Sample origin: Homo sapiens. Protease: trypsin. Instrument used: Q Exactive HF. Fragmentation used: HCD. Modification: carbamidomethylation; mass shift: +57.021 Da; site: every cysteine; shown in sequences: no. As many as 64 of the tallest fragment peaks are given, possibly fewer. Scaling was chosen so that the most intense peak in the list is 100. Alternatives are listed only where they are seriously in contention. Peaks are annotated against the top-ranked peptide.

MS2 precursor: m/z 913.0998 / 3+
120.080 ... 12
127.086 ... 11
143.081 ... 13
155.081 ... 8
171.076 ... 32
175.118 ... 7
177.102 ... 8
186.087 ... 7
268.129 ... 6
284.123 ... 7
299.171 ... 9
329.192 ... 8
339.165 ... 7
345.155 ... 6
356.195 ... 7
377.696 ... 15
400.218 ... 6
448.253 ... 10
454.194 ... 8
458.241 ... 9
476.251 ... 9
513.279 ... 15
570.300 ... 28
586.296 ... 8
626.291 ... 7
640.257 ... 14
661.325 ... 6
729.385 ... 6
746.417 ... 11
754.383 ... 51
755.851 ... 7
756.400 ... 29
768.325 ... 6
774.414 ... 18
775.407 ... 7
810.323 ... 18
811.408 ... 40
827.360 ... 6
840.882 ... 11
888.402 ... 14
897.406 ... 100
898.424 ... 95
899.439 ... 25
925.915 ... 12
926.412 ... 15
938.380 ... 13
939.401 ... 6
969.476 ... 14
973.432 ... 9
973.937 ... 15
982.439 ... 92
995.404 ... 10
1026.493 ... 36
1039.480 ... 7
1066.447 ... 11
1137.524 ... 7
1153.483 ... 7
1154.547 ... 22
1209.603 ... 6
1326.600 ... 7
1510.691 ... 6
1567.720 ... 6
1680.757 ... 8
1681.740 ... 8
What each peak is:
- y1+ +R, 175.118
- y3+ +GP, 329.192
- y5+ +PS, 513.279
- y6+ +G, 570.300
- y8+ +P[+15.9949]A, 754.383
- y8++, 377.696
- y9+ +G, 811.408
- y11+ +AS, 969.476
- y12+ +G, 1026.493
- y13+ +Q, 1154.547
- y15+ +GD, 1326.600
- y17+ +PS, 1510.691
- y17++, 755.851
- y18+ +G, 1567.720
- y19+ +P[+15.9949], 1680.757
- y19++, 840.882
- y20++ +P[+15.9949], 897.406
- y21++ +G, 925.915
- y22++ +P[+15.9949], 982.439
- b5+, 476.251
- b7+ +QG, 661.325
- b8+ +L, 774.414
- y13-NH3+, 1137.524
- y14-H2O++, 626.291
- y20-H2O++, 888.402
- y22-H2O++, 973.432
- y22-NH3++, 973.937
- b4-H2O+, 345.155
- b5-H2O+, 458.241
- b6-H2O+, 586.296
- b8-H2O+, 756.400
- b13-H2O+, 1209.603
- a2+, 177.102
- a5+, 448.253
- a8+, 746.417
- internal GP-CO, 127.086
- internal P[+15.9949]G-CO, 143.081
- internal GP, 155.081
- internal P[+15.9949]G, 171.076
- internal QG, 186.087
- internal P[+15.9949]GP, 268.129
- internal P[+15.9949]GP[+15.9949], 284.123
- internal GLQ, 299.171
- internal P[+15.9949]AGP, 339.165
- internal GLQG, 356.195
- internal TGLQ, 400.218
- internal P[+15.9949]GP[+15.9949]P[+15.9949]G, 454.194
- imm(F), 120.080
- y21++ M+1, 926.412
Sequences that fit:
1. GFTGLQGLP[+15.9949]GP[+15.9949]P[+15.9949]GPSGDQGASGP[+15.9949]AGPSGPR, medium
Precursor neutral mass: 2736.278 Da